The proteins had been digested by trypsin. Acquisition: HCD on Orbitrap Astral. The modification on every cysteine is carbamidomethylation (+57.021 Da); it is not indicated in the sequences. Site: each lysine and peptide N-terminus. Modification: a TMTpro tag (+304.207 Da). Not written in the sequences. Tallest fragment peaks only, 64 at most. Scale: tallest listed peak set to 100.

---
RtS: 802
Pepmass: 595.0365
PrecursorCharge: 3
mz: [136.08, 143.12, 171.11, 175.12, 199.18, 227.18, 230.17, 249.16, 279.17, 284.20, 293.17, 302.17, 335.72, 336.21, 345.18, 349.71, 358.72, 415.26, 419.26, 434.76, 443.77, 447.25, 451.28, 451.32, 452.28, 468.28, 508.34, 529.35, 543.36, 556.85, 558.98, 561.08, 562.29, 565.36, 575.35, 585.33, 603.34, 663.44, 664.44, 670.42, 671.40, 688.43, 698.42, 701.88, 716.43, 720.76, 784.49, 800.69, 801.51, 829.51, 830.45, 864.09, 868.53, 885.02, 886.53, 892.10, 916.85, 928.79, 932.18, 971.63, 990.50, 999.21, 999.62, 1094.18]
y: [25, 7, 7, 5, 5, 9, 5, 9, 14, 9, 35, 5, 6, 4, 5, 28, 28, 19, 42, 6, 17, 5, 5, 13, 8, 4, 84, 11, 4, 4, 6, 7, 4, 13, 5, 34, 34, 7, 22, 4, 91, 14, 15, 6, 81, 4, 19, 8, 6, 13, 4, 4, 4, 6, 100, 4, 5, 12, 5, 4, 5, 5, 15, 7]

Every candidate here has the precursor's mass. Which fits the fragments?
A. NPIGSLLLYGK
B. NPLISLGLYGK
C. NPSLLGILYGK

C fits best.

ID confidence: 0.99
Peak assignments:
886.53: b6
671.40: y3
508.34: y2
716.43: b4
419.26: b1
585.33: b3-H2O
603.34: b3
136.08: immonium Y
784.49: y4
999.62: b7
698.42: b4-H2O
688.43: a4
451.32: y1
829.51: b5
284.20: internal-LLG
227.18: internal-LL
143.12: internal-LG-CO
171.11: internal-LG
801.51: a5
199.18: internal-LL-CO
575.35: a3
336.21: y3²⁺
468.28: internal-PSLLG